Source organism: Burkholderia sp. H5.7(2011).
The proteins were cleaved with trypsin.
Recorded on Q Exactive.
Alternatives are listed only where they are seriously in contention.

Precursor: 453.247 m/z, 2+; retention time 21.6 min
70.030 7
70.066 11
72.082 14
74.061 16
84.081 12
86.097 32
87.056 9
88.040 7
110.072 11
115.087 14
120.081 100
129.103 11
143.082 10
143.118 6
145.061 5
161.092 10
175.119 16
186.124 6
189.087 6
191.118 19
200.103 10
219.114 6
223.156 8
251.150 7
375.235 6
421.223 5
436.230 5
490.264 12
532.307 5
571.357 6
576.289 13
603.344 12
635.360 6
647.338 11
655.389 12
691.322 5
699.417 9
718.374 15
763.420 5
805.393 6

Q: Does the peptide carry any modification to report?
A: Yes, the peptide bears oxidation on M8.

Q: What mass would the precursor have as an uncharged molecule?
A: 904.479 Da, calculated as (m/z − 1.00728) × 2.

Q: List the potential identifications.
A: AAGATIVM[Oxidation]R [0.99]

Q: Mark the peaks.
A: 72.082 (imm. V); 74.061 (imm. T); 86.097 (imm. L/I); 115.087 (a2); 143.082 (b2); 175.119 (y1); 200.103 (b3); 421.223 (y3); 571.357 (y5-CH4SO); 635.360 (y5); 699.417 (y7-CH4SO); 763.420 (y7)
Probable co-eluting peptide: TSDIDTVR/2 at m/z 453.73, with 189.087 (b2); 375.235 (y3); 490.264 (y4); 603.344 (y5); 718.374 (y6)